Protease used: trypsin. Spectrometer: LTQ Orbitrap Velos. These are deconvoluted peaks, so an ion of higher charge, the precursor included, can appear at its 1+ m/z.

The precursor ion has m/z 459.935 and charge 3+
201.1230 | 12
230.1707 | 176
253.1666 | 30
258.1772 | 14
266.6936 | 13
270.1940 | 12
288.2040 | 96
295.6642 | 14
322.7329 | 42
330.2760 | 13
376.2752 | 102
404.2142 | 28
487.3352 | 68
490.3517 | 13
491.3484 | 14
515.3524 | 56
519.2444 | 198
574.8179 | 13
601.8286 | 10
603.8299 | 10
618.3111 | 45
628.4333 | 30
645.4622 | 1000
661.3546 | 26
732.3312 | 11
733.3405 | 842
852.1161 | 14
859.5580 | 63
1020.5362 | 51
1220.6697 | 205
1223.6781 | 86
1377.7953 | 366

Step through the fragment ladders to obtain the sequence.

Precursor: m/z 459.935; charge: 3+; neutral mass: 1376.783 Da.

Beginning at water plus a proton (19.018), read the y ions from the C-terminus:
y1 376.2752: +357.2574 = K(+229.16)
y3 645.4622: +269.1870 = a gap that could be L/I + R
y5 859.5580: +214.0958 = a gap that could be D + V
Mass difference, last y ion to MH+: 518.23 = a gap that could be C(+71.04) + D, after taking off the terminal +229.16

The b ladder begins at 1.007 (a proton) and is read from the N-terminus:
b1 404.2142: +403.2069 = C(+71.04) with the terminal +229.16
b2 519.2444: +115.0302 = D
b3 618.3111: +99.0667 = V
b4 733.3405: +115.0294 = D
Gap between the last b ion and the whole peptide (MH+, less water): 626.44 = an unresolved gap

Together the steps give (tmt)-C(pam)DVD[269.1870 Da]K(tmt), with each open stretch written as its mass.

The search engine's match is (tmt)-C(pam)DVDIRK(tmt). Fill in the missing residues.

269.1870 Da is IR, whose residues add up to 269.185.
The whole peptide comes to 1376.785 Da, against 1376.783 measured.

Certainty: 0.99
Peaks accounted for:
230.1707,whole tag
258.1772,y2-NH3^2
266.6936,y2^2
270.1940,internal IR
376.2752,y1
404.2142,b1
515.3524,y2-NH3
519.2444,b2
618.3111,b3
628.4333,y3-NH3
645.4622,y3
733.3405,b4
859.5580,y5
1377.7953,parent